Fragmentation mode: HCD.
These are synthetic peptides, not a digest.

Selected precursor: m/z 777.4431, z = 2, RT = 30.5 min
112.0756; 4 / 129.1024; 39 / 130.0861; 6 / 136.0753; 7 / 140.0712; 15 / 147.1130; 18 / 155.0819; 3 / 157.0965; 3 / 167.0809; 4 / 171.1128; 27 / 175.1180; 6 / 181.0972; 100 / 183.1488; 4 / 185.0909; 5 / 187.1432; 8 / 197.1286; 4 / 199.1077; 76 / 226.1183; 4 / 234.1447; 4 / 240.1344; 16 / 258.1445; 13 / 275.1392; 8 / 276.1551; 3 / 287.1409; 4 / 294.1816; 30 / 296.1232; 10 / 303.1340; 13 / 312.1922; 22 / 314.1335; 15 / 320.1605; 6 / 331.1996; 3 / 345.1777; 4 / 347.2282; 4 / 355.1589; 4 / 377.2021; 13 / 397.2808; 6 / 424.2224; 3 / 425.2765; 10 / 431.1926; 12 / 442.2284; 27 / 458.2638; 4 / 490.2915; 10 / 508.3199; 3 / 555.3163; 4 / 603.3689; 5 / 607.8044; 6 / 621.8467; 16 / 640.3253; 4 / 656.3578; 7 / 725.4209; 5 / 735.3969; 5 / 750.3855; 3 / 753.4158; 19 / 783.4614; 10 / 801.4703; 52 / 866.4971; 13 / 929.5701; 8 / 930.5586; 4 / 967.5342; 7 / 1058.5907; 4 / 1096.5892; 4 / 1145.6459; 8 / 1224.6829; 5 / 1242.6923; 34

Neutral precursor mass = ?
M = (m/z − 1.00728) × 2 = 1552.872 Da.

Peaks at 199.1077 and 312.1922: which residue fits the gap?
The gap amounts to 113.0845; the matching residue is leucine or isoleucine (L/I) at residue mass 113.0841.

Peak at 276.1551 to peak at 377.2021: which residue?
A difference of 101.0470 is observed; it matches threonine (T), residue mass 101.0477.

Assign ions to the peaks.
y1 (147.1130); y2 (276.1551); y3 (377.2021); y4 (490.2915); y5 (603.3689); y7 (801.4703); y8 (929.5701); y10 (1145.6459); y11 (1242.6923); y11^2 (621.8467); b2 (199.1077); b3 (312.1922); b7 (753.4158); y1-H2O (129.1024); y1-NH3 (130.0861); y2-H2O (258.1445); y7-H2O (783.4614); y11-H2O (1224.6829); b2-H2O (181.0972); b3-H2O (294.1816); b7-H2O (735.3969); a2 (171.1128); a7 (725.4209); internal PS-CO (157.0965); internal PS-H2O (167.0809); internal PS (185.0909); internal PSE-H2O (296.1232); internal PSE (314.1335); internal SEK (345.1777); internal PTIL (425.2765); internal PSEK (442.2284); internal PSEKPT (640.3253)

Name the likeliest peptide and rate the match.
PTIPSEKPTILTEK [0.99]

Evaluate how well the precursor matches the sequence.
The error is +0.3 ppm, given a calculated m/z of 777.4429.